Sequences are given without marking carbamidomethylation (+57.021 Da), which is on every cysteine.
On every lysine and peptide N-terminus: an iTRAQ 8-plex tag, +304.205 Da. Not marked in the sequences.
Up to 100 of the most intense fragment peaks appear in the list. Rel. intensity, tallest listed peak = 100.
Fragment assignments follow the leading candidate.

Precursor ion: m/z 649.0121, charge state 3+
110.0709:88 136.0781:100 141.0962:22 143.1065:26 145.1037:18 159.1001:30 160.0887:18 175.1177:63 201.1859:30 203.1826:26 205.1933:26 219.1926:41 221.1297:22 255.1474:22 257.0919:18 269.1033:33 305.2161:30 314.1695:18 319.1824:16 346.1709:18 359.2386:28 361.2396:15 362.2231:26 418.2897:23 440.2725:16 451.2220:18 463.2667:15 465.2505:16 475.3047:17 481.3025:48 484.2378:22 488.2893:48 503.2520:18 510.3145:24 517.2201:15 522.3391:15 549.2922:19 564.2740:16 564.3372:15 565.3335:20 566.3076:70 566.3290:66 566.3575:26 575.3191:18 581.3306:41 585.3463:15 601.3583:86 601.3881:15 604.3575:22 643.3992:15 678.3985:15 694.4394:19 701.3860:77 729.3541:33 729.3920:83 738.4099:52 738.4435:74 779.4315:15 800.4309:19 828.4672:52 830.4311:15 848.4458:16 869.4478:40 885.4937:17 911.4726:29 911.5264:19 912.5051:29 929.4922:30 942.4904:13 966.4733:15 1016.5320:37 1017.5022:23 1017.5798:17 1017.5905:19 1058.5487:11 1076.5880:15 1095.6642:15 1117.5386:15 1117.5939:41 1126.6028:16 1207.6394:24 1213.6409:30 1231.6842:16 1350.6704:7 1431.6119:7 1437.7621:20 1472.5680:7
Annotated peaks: 175.1177 [y(1)], 359.2386 [y(3)], 488.2893 [y(4)], 601.3583 [y(5)], 738.4435 [y(6)], 1016.5320 [y(8)], 1117.5939 [y(9)], 566.3290 [b(3)], 729.3920 [b(4)], 828.4672 [b(5)], 929.4922 [b(6)], 1076.5880 [b(7)], 1207.6394 [b(8)], 1058.5487 [b(7)-H2O], 481.3025 [a(2)], 110.0709 [immonium H], 136.0781 [immonium Y], 305.2161 [whole tag]
Shortlist:
* GFGYVTFMHLEALR	secure
Mods: only the fixed ones | Elemental formula: C84[13C]7H137N22[15N]O22S | Error: -4.6 ppm | Intensity explained: 38% | Backbone bonds with an ion: 10 of 13 | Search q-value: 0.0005 | Observed mass: 1944.014 Da | Residues the ladder does not order: G1-G3, A12-L13

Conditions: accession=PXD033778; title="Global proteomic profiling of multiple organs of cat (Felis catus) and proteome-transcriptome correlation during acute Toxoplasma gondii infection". Species: Felis catus. Experimental condition: time: 7 days post-infection. Enzymatic digestion was performed using trypsin. The mass spectrometer was TripleTOF 5600.